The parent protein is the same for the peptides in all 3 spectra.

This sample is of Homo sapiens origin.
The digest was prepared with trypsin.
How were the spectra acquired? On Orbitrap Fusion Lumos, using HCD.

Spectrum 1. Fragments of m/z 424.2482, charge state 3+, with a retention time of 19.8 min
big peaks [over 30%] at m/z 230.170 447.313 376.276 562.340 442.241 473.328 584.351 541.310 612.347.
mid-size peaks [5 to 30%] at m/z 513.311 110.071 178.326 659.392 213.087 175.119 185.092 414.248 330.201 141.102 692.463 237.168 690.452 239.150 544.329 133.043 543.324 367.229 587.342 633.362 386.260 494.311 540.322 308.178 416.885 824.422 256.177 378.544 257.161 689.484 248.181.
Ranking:
1. VRGEVAPDAK(+229.16) (confidence 99%)
Ion assignments:
ion	m/z
y1	376.28
y2	447.31
y3	562.34
y4	659.39
y4++	330.20
b2	256.18
b4	442.24
b5	541.31
b6	612.35
b8	824.42
y3-H2O	544.33
b2-NH3	239.15
a4	414.25
a5	513.31
a6	584.35
internal PD-CO	185.09
internal PD	213.09
intact tag	230.17

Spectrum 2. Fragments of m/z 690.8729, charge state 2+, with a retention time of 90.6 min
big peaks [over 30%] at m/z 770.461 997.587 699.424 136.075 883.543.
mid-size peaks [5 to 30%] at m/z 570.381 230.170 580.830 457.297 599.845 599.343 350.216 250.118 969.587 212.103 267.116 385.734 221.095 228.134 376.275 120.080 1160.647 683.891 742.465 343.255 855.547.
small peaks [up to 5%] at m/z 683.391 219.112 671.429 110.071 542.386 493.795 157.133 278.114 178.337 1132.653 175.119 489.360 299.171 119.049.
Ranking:
1. (+229.16)-LNLEAINYMA (confidence 99%)
Ion assignments:
ion	m/z
y2	221.10
b1	343.26
b2	457.30
b3	570.38
b4	699.42
b5	770.46
b6	883.54
b7	997.59
b8	1160.65
a3	542.39
a4	671.43
a5	742.47
a6	855.55
a7	969.59
a8	1132.65
internal NL	228.13
internal NY-CO	250.12
internal NY	278.11
internal AIN	299.17
imm. Y	136.08
intact tag	230.17

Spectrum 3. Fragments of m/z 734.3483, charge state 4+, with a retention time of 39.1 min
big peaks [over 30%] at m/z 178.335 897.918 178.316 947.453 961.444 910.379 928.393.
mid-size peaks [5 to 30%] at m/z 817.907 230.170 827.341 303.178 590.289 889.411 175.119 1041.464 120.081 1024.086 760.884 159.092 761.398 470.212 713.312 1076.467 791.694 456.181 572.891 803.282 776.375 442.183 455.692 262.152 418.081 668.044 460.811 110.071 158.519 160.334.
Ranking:
1. FNAHGDANTIVC(+57.02)NSK(+229.16)DGGAWGTEQR (confidence 99%)
Ion assignments:
ion	m/z
y1	175.12
y2	303.18
y5	590.29
y6	776.38
y9	961.44
y10	1076.47
y12++	760.88
y13++	817.91
y14++	897.92
y15++	947.45
b4	470.21
b8	827.34
b9	928.39
b10	1041.46
y14-NH3++	889.41
b9-H2O	910.38
b9-H2O++	455.69
b9-NH3++	456.18
imm. H	110.07
imm. F	120.08
imm. W	159.09
intact tag	230.17

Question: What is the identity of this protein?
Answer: Galectin-1 (LGALS1, P09382).

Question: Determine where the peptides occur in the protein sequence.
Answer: VRGEVAPDAK (20-29), FNAHGDANTIVCNSKDGGAWGTEQR (50-74), LNLEAINYMA (113-122).

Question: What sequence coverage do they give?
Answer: 45/135 residues (33%).